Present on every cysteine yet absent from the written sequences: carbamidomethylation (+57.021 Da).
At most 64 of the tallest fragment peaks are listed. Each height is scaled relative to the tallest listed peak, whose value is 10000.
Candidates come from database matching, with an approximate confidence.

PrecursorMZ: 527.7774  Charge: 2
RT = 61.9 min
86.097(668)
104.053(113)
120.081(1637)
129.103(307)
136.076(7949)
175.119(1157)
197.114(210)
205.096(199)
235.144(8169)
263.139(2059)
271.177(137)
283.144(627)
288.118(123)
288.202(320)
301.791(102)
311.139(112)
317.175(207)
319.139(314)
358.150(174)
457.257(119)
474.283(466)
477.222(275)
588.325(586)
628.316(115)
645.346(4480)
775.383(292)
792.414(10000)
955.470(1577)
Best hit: VYFGNWLR
Certainty: high, 99%
Modifications: none; Molecular formula: C52H71N13O11; Intensity explained: 97%; Backbone bonds with an ion: 7 of 7; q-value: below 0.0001; Protein: Uncharacterized protein (SMACR_02856, A0A8S8ZPR3); Species: Sordaria macrospora; Precursor neutral mass: 1053.540 Da
Assigned peaks: 86.097 is Imm-L/I, 120.081 is Imm-F, 136.076 is Imm-Y, 175.119 is y1, 205.096 is FG internal, 235.144 is a2, 263.139 is b2, 271.177 is y2-17, 283.144 is YF-28 internal, 288.202 is y2, 311.139 is YF internal, 319.139 is FGN internal, 358.150 is GNW internal, 457.257 is y3-17, 474.283 is y3, 588.325 is y4, 628.316 is y5-17, 645.346 is y5, 775.383 is y6-17, 792.414 is y6, 955.470 is y7

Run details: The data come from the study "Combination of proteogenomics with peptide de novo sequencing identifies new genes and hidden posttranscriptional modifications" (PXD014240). This one is from Sordaria macrospora. Recorded for this sample: strain: R19027 (wild type); genotype: wild type; genome: PRJNA391581; material: mycelium; time: 7 days; medium: BMM liquid medium; method: trypsin digestion, pH 8. Digest: trypsin.